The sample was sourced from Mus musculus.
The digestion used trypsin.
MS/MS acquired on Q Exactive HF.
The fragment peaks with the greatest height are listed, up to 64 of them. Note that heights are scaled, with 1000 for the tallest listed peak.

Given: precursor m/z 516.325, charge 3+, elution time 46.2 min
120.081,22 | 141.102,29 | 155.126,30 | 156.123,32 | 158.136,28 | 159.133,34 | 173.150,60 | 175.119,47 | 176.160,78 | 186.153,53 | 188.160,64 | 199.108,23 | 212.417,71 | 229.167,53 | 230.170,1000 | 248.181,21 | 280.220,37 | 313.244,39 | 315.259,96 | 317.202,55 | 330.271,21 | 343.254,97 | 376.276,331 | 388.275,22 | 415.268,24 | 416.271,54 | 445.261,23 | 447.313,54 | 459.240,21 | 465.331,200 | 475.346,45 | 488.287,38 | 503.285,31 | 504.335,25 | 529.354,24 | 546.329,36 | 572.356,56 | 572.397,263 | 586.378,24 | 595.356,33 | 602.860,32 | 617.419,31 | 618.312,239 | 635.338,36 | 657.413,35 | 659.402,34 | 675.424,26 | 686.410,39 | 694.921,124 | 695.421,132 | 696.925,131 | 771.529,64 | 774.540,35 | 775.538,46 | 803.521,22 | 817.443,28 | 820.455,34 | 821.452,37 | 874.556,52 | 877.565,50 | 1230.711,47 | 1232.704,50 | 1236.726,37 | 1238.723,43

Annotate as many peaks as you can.
intact tag (230.170), a(1) (315.259), b(1) (343.254), y(1) (376.276), y(4)^2 (465.331), y(2) (475.346), b(4)^2 (488.287), b(2) (503.285), y(3) (572.397), y(6)^2 (602.860), b(3) (618.312)

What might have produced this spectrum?
1. [TMT6plex]-IC[Carbamidomethyl]DK[TMT6plex]PVK[TMT6plex] 99%

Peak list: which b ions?
b1, b2, b3 and b4.

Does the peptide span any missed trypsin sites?
Zero missed sites.

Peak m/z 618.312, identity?
mz=618.312; ion=b(3); description=the first 3 residues (ICD), charge 1+